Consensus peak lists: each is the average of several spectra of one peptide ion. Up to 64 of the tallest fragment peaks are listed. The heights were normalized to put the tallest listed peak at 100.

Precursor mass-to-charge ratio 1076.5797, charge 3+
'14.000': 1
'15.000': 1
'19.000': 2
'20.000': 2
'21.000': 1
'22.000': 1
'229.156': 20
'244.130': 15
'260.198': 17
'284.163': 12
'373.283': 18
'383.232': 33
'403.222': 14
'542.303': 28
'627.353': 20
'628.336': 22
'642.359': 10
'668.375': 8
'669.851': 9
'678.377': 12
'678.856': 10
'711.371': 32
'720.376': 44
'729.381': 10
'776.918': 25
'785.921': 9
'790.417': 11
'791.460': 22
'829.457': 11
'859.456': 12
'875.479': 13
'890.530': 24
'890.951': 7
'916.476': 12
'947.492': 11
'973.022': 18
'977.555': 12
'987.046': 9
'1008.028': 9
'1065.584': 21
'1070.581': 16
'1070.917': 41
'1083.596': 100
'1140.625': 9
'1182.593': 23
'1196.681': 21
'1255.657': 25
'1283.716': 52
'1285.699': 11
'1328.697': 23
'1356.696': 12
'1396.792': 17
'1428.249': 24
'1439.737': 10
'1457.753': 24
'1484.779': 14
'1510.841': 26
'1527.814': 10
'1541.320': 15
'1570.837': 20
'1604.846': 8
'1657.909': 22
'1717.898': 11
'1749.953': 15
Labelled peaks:
260.198 y2
373.283 y3
1083.596 y9
542.303 y9++
1196.681 y10
1283.716 y11
642.359 y11++
1396.792 y12
1510.841 y13
1657.909 y14
829.457 y14++
987.046 y17++
678.377 b6
791.460 b7
890.530 b8
977.555 b9
1140.625 b10
1255.657 b11
628.336 b11++
1356.696 b12
678.856 b12++
1457.753 b13
729.381 b13++
1570.837 b14
785.921 b14++
1717.898 b15
859.456 b15++
916.476 b16++
973.022 b17++
1428.249 b25++
1484.779 b26++
1541.320 b27++
1065.584 y9-H2O
1527.814 y27-NH3++
669.851 b12-H2O++
1439.737 b13-H2O
720.376 b13-H2O++
776.918 b14-H2O++
1008.028 b18-NH3++
1328.697 a12
1070.581 precursor-H2O+++
1070.917 precursor-NH3+++
ID: RPMPPVIVSYDTTLFNLSLPNNRNDLLK
Certainty: very high, 99%
Other possibilities: none
Modified residues: none | Formula: C145H235N39O42S | Calculated monoisotopic mass: 3226.7173 Da | Explained intensity: 76% | Cleavages seen: 17 of 27 | Protein: Protein YhjJ (yhjJ, P37648) | Protein's organism: Escherichia coli

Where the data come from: The sample originates from Escherichia coli. Fragmentation technique: HCD.